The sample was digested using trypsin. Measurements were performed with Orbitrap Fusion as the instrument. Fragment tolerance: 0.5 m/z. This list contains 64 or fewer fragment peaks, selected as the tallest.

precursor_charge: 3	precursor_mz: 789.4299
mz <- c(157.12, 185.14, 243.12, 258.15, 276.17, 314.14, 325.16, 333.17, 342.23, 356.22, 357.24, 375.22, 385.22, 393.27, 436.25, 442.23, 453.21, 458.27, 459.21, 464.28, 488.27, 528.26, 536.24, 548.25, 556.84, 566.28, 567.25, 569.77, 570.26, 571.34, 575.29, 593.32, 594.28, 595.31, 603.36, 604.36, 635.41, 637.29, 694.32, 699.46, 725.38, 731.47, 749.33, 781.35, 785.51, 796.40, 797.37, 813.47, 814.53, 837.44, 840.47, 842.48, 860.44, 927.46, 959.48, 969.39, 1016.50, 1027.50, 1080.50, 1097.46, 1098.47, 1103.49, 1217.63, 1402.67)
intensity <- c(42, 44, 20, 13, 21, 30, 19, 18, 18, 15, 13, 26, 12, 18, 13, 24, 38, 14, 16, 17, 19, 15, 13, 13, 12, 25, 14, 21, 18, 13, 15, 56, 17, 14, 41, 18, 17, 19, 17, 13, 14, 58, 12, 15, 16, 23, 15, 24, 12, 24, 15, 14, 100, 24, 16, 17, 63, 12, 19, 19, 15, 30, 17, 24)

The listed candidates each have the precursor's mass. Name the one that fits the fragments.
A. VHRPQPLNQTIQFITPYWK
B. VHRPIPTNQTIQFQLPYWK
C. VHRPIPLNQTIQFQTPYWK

Option C, VHRPIPLNQTIQFQTPYWK. Matching b and y ions: 6 for A, 5 for B and 14 for C.

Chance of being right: 0.99
Peak assignments: 333.17 (y2) | 375.22 (b3-H2O) | 393.27 (b3) | 464.28 (b8(2+)) | 528.26 (b9(2+)) | 569.77 (b10-H2O(2+)) | 575.29 (y4-H2O) | 593.32 (y4) | 594.28 (y4+i) | 603.36 (b5) | 604.36 (b5+i) | 635.41 (b11(2+)) | 694.32 (y5) | 699.46 (b12(2+)) | 785.51 (a7) | 813.47 (b7) | 814.53 (b7+i) | 837.44 (b14(2+)) | 969.39 (y7) | 1080.50 (y8-NH3) | 1097.46 (y8) | 1098.47 (y8+i)